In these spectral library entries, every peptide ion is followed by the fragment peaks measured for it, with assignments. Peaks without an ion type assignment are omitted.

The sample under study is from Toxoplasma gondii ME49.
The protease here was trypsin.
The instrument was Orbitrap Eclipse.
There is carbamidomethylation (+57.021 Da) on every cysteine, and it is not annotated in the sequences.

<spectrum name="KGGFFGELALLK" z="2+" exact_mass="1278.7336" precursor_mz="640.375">
<peak_mz>120.08 129.10 130.09 147.11 260.20 631.86 723.35 743.47 836.43 890.54 907.47 1020.55 1094.62 1133.63 1151.65</peak_mz>
<int>551 581 249 460 361 183 173 167 297 178 677 999 169 331 585</int>
<label>"F immonium" "y1-H2O" "y1-NH3" "y1" "y2" "precursor-NH3++" "b7" "y7" "b8" "y8" "b9" "b10" "y10" "b11" "y11"</label>
</spectrum>
Reliability: 0.99